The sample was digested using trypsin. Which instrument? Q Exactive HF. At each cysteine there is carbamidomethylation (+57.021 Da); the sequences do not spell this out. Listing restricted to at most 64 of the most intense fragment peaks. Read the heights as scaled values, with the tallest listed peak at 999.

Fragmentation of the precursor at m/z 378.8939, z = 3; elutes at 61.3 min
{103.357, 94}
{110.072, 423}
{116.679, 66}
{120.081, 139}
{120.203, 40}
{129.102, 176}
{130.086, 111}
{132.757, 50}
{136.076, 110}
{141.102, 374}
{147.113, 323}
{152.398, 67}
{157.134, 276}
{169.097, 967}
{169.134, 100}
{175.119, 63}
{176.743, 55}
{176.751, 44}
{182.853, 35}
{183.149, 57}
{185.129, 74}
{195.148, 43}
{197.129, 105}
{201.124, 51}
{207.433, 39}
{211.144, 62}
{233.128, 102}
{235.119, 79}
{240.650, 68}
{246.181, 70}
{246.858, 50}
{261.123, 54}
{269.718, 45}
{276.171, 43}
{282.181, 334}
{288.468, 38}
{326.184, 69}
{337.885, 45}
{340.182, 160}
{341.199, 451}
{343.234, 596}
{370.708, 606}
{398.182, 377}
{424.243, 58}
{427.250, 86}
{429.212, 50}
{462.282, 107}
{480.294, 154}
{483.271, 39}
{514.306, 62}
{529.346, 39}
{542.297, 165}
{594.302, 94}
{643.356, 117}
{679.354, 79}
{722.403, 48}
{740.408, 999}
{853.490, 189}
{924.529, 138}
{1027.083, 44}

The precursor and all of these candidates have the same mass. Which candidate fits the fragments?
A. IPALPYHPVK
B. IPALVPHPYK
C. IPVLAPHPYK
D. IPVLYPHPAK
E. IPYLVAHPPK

Choose A, IPALPYHPVK. Matched b and y ions stand at 13 for A, 8 for B, 3 for C, 3 for D and 3 for E.

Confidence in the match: confident
Annotation: {"y1": 147.113, "y2": 246.181, "y3": 343.234, "y4": 480.294, "y4^2": 240.650, "y5": 643.356, "y6": 740.408, "y6^2": 370.708, "y7": 853.490, "y7^2": 427.250, "y8": 924.529, "y9^3": 341.199, "b2": 211.144, "b3": 282.181, "y1-H2O": 129.102, "y1-NH3": 130.086, "y4-H2O": 462.282, "a2": 183.149, "int(PA-CO)": 141.102, "int(AL-CO)": 157.134, "int(PA)": 169.097, "int(PV-CO)": 169.134, "int(AL)": 185.129, "int(PV)": 197.129, "int(PY-CO)": 233.128, "int(HP)": 235.119, "int(PY)": 261.123, "int(PYH)": 398.182, "int(PALPY)": 542.297, "int(PYHPV)": 594.302, "int(PALPYH)": 679.354, "immonium H": 110.072, "immonium Y": 136.076}